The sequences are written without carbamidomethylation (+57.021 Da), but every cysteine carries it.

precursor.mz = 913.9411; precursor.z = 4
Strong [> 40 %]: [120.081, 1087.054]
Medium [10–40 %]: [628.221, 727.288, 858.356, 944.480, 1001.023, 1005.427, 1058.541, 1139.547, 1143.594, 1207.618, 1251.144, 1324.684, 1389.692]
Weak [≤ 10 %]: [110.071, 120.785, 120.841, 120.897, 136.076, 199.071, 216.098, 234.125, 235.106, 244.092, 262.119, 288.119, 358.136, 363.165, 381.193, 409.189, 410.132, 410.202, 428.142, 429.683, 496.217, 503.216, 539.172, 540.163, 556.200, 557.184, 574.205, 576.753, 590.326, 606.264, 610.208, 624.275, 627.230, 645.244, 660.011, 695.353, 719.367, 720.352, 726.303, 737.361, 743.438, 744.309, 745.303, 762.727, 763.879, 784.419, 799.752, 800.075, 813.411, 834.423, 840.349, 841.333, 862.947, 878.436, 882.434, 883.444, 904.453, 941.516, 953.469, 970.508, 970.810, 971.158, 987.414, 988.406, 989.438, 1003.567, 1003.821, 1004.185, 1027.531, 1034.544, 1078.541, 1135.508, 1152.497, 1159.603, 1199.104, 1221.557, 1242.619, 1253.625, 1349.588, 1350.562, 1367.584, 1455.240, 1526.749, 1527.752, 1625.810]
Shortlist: {"QDNSEAVGGFFSQIGDLYVVHHLWAYESLQSR": "secure"}
Modifications: none
Formula: C165H238N44O51
Explained intensity: 78%
Backbone bonds with an ion: 23 of 31
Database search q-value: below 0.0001
Assigned peaks: 110.071 H immonium; 120.081 F immonium; 136.076 Y immonium; 216.098 a2; 235.106 int(FS); 244.092 b2; 262.119 int(GGF); 288.119 int(SEA); 358.136 b3; 363.165 int(FSQ); 409.189 int(GGFF); 428.142 b4-17; 556.200 b5-18; 557.184 b5-17; 574.205 b5; 590.326 y5; 627.230 b6-18; 628.221 b6-17; 645.244 b6; 695.353 y11^2; 719.367 y6; 726.303 b7-18; 727.288 b7-17; 744.309 b7; 762.727 y19^3; 763.879 y12^2; 813.411 y13^2; 834.423 y21^3; 840.349 b9-18; 841.333 b9-17; 858.356 b9; 862.947 y14^2; 882.434 y7; 883.444 y22^3; 944.480 y15^2; 953.469 y8; 987.414 b10-18; 988.406 b10-17; 1001.023 y16^2; 1005.427 b10; 1058.541 y17^2; 1078.541 y18-17^2; 1087.054 y18^2; 1139.547 y9; 1143.594 y19^2; 1152.497 b11; 1199.104 y20-17^2; 1207.618 y20^2; 1242.619 y21-17^2; 1251.144 y21^2; 1324.684 y22^2; 1349.588 b13-18; 1350.562 b13-17; 1367.584 b13; 1389.692 y11; 1455.240 y25^2; 1526.749 y12; 1527.752 y12 isotope; 1625.810 y13

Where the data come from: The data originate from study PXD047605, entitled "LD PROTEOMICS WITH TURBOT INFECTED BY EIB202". Sample origin: Scophthalmus maximus. The sample: material: liver lipid droplets; time: 48 hours post-injection; treatment: PBS injection (control). Digestion of the proteins employed trypsin. The spectra come from Q Exactive HF, and fragmentation was by HCD.